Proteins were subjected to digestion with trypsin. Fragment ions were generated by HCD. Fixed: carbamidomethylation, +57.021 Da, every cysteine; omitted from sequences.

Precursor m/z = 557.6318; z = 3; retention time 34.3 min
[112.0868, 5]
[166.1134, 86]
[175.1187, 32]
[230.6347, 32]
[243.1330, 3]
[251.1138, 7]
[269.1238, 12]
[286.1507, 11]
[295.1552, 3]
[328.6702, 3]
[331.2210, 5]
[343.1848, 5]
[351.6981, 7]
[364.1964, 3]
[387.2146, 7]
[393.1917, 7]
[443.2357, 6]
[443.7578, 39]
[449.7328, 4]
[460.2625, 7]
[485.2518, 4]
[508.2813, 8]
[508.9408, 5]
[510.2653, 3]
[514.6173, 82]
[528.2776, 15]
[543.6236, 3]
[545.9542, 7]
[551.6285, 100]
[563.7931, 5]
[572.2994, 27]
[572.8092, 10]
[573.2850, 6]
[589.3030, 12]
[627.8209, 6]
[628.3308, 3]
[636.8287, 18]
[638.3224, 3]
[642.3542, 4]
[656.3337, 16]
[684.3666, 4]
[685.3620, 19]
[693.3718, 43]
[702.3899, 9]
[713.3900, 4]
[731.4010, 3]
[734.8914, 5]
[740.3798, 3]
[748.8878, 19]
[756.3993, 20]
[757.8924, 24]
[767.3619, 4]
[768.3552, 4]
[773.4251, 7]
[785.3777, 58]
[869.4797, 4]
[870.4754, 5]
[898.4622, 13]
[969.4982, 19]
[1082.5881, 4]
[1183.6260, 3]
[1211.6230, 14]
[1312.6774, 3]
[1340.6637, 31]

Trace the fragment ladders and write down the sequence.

Precursor m/z = 557.6318, charge = 3+, neutral mass = 1669.874 Da.

y ladder as read from the C-terminus, with water plus a proton (19.018) as the base:
y1 175.1187: +156.1009 = R
y2 331.2210: +156.1023 = R
y3 460.2625: +129.0415 = E
y4 589.3030: +129.0405 = E
y5 702.3899: +113.0869 = L/I
y6 773.4251: +71.0352 = A
MH+ minus the last y ion: 897.46 = unidentified residues

The b ions, taken from the N-terminus, build up from a proton (1.007):
b2 286.1507: +285.1434 = a gap that may be E + R, or V + W (this step gives no order)
b4 528.2776: +242.1269 = a gap that may be E + L/I, or K + N (this step gives no order)
b5 656.3337: +128.0561 = Q
b6 785.3777: +129.0440 = E
b7 898.4622: +113.0845 = L/I
b8 969.4982: +71.0360 = A
b9 1082.5881: +113.0899 = L/I
b10 1211.6230: +129.0349 = E
b11 1340.6637: +129.0407 = E
The gap from the last b ion to the whole peptide (MH+, less water) is 312.21, which corresponds to perhaps R + R

Result: [285.1434 Da][242.1269 Da]QELALEERR, incomplete where a mass is shown. L = Leu or Ile.

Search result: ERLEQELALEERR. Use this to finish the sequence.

Gap 285.1434 -> ER (285.144)
Gap 242.1269 -> LE (242.127)
Whole peptide: calculated 1669.875 Da, measured 1669.874.

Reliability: 99%
Peak annotations:
551.6285 → precursor-H2O+++
166.1134 → y2++
514.6173 → y12+++
785.3777 → b6
693.3718 → y11++
443.7578 → y7++
175.1187 → y1
230.6347 → y3++
1340.6637 → b11
756.3993 → y6-NH3
969.4982 → b8
748.8878 → b12++
685.3620 → y5-NH3
636.8287 → y10++
656.3337 → b5
528.2776 → b4
1211.6230 → b10
898.4622 → b7
269.1238 → b2-NH3
589.3030 → y4
286.1507 → b2
702.3899 → y5
508.2813 → y8++
773.4251 → y6
387.2146 → y6++
393.1917 → b6++
460.2625 → y3
351.6981 → y5++
627.8209 → y10-H2O++
443.2357 → y3-NH3
331.2210 → y2
112.0868 → imm R-NH3
343.1848 → y5-NH3++
563.7931 → y9-NH3++
870.4754 → y7-NH3 13C
767.3619 → b6-H2O
449.7328 → b7++
1082.5881 → b9
869.4797 → y7-NH3
768.3552 → b6-NH3
485.2518 → b8++
295.1552 → y4++
243.1330 → LE internal
638.3224 → b5-H2O
1312.6774 → a11
1183.6260 → a10
328.6702 → b5++
740.3798 → b12-NH3++
510.2653 → b4-H2O